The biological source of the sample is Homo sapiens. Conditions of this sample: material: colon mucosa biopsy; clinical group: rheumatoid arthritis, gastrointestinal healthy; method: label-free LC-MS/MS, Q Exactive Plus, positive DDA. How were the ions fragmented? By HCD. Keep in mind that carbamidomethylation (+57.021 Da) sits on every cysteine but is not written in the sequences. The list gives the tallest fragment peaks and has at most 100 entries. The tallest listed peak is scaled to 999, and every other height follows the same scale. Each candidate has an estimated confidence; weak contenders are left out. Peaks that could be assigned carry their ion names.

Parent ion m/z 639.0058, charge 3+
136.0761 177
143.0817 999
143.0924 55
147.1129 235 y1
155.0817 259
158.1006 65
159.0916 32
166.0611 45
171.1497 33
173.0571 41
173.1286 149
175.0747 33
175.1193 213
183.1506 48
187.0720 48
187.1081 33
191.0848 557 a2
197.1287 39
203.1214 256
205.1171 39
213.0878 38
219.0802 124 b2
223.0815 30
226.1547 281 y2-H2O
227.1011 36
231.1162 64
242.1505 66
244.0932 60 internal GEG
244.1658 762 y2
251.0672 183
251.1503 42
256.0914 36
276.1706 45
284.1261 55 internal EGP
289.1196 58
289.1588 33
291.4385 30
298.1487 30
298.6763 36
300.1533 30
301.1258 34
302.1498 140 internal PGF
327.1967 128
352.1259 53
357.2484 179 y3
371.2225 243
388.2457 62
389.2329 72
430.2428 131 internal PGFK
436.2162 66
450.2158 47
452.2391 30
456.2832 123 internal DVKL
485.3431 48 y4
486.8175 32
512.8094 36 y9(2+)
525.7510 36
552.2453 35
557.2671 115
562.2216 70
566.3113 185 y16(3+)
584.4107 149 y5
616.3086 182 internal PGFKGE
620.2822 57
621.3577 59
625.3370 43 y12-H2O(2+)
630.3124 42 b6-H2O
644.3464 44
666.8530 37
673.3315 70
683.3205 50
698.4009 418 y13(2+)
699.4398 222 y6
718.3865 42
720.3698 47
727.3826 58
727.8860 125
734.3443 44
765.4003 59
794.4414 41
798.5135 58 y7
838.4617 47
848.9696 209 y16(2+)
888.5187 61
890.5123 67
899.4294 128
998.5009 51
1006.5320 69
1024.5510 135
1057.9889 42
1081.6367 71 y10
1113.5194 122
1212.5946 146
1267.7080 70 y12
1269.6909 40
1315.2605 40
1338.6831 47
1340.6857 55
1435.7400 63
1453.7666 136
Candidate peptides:
1) SMPGFKGEGPEVDVKLPK 99%
Chemical formula: C86H139N21O26S | Bonds covered: 12 of 17 | Taxon: Homo sapiens | Observed mass: 1913.996 Da | Order taken from the database: S1-M2, P3-F5, G7-E8, P10-E11